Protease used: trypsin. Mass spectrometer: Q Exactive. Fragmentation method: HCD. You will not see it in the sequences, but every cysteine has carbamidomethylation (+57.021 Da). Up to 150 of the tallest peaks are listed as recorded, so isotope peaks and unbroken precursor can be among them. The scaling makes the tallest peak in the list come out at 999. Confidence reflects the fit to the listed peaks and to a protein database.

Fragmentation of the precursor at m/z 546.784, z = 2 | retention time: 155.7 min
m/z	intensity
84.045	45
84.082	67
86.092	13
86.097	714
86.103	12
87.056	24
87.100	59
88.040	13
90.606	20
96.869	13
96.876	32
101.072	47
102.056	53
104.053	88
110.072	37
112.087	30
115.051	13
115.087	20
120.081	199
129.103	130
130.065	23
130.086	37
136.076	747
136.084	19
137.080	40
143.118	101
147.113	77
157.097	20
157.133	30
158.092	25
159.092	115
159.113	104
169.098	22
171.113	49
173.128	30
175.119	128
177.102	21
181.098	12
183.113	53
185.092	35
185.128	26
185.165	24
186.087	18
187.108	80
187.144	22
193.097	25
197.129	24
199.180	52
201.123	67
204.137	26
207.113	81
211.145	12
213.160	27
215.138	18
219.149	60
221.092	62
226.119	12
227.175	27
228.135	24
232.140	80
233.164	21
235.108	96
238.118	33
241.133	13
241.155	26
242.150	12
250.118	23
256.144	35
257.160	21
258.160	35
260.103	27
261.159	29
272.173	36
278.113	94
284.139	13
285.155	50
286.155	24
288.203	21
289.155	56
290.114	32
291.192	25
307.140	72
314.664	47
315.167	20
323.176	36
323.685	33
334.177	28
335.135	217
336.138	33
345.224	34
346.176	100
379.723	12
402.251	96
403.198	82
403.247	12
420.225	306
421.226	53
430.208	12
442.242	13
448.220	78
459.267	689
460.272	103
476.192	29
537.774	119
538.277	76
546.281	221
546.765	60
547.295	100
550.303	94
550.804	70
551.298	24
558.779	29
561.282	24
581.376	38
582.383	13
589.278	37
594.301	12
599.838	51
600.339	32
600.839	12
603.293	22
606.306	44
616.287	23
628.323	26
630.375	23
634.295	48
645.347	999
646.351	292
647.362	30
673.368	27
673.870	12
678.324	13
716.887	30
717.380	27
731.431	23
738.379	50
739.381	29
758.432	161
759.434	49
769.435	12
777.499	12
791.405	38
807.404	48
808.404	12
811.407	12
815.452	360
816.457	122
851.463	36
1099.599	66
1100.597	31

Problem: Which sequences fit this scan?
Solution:
* GGYGLWGGIGR (secure, 99%)

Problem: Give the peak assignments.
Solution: 175.119 = y1 | 232.140 = y2 | 345.224 = y3 | 459.267 = y5 | 645.347 = y6 | 323.176 = y6 2+ | 758.432 = y7 | 379.723 = y7 2+ | 815.452 = y8 | 115.051 = b2 | 278.113 = b3 | 335.135 = b4 | 448.220 = b5 | 634.295 = b6 | 158.092 = y1-NH3 | 442.242 = y5-NH3 | 628.323 = y6-NH3 | 314.664 = y6-NH3 2+ | 260.103 = b3-H2O | 430.208 = b5-H2O | 616.287 = b6-H2O | 87.056 = a2 | 250.118 = a3 | 307.140 = a4 | 420.225 = a5 | 606.306 = a6 | 537.774 = precursor-H2O 2+ | 143.118 = int. GL-CO | 171.113 = int. GL | 193.097 = int. GY-CO | 221.092 = int. GY | 228.135 = int. GGI | 285.155 = int. GGIG | 334.177 = int. YGL | 86.097 = immonium L/I | 112.087 = immonium R-NH3 | 136.076 = immonium Y | 159.092 = immonium W | 87.100 = immonium L/I iso1 | 137.080 = immonium Y iso1 | 315.167 = y6-NH3 2+ iso1 | 336.138 = b4 iso1 | 421.226 = a5 iso1 | 460.272 = y5 iso1 | 538.277 = precursor-H2O 2+ iso1 | 646.351 = y6 iso1 | 759.434 = y7 iso1 | 816.457 = y8 iso1

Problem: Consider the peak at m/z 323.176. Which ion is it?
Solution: The peak at m/z 323.176 belongs to y6 2+, i.e. the last 6 residues (WGGIGR), charge 2+.

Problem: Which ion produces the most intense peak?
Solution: Assignment for m/z 645.347: y6, i.e. the last 6 residues (WGGIGR), charge 1+.